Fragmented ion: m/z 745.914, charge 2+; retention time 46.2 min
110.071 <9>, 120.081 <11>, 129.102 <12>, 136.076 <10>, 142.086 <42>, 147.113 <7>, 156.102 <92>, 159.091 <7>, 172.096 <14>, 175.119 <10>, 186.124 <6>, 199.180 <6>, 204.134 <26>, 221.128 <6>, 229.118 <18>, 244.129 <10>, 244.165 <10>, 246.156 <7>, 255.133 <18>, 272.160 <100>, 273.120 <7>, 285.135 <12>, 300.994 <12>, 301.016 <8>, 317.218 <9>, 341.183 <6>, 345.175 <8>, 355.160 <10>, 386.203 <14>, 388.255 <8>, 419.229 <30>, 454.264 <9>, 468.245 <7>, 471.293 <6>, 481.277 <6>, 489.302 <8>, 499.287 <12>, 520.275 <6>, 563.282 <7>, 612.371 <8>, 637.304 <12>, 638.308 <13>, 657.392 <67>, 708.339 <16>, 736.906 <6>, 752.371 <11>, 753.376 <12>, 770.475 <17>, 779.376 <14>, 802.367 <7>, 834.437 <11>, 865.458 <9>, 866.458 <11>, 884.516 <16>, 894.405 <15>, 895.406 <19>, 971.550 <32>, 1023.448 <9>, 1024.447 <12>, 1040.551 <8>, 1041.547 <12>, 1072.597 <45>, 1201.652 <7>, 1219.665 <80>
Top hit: AK(+72.02)FTSNLPATAIGK (0.90)
Chemical formula: C67H111N17O21 | Calculated mass: 1489.8140 Da | Protein: Large ribosomal subunit protein eL33 (LOC113211907, A0A6J1SZG9) | Location: 120-133 | Observed mass: 1489.813 Da | Stretches of unproven order: A1-K2, P8-A9
Peak annotations:
147.11	y1
204.13	y2
317.22	y3
388.26	y4
489.30	y5
657.39	y7
770.48	y8
884.52	y9
971.55	y10
1072.60	y11
1219.67	y12
272.16	b2
419.23	b3
520.28	b4
834.44	b7
129.10	y1-H2O
186.12	y2-H2O
471.29	y5-H2O
1201.65	y12-H2O
255.13	b2-NH3
244.17	a2
736.91	p-H2O²⁺
244.13	internal ATA
341.18	internal PATA
454.26	internal PATAI
120.08	immonium F

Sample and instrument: The sample under study is from Frankliniella sp. BIOUG14947-G11. Survey of lysine lactylation across the proteome of the western flower thrips, a vector of plant viruses. Whole thrips proteins were digested and lactylated peptides were enriched with an anti-lactyllysine antibody; there are no experimental groups. Experimental condition: material: whole insect; extract: anti-lactyllysine immunoaffinity enrichment. The protease used was trypsin. Instrument: Q Exactive HF (fragmentation by HCD).